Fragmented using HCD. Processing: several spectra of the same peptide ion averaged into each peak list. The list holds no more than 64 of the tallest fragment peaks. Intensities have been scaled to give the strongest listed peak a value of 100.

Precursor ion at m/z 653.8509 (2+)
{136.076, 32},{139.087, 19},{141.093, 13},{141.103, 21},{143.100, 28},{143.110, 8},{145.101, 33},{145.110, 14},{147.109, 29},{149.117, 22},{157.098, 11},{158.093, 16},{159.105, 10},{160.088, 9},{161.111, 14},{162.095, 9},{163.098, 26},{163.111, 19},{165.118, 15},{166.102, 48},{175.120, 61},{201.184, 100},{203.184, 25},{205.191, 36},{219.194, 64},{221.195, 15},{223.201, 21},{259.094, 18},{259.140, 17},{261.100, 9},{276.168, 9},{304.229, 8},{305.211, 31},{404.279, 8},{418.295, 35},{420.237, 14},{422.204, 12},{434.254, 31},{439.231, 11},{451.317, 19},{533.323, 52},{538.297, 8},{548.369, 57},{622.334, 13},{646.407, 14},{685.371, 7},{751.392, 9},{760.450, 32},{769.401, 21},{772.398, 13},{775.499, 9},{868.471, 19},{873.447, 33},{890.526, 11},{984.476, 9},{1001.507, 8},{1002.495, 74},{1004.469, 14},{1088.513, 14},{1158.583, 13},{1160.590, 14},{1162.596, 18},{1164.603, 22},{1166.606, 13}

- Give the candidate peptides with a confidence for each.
  (itraq8)-ETSFVYTR
Confidence in the match: 0.99

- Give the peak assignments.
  {"136.076": "imm Y", "158.093": "y1-NH3", "175.120": "y1", "259.140": "y2-NH3", "276.168": "y2", "305.211": "intact tag", "422.204": "y3-NH3", "434.254": "b1", "439.231": "y3", "538.297": "y4", "622.334": "b3", "685.371": "y5", "751.392": "b4-H2O", "769.401": "b4", "772.398": "y6", "868.471": "b5", "873.447": "y7"}

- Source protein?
  Betaine aldehyde dehydrogenase (betB, P17445), residues 132 to 139.

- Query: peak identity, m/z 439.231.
  m/z 439.231: y3, the last 3 residues (YTR), charge 1+.

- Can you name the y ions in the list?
  y1, y2, y3, y4, y5, y6 and y7.

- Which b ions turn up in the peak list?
  b1, b3, b4 and b5.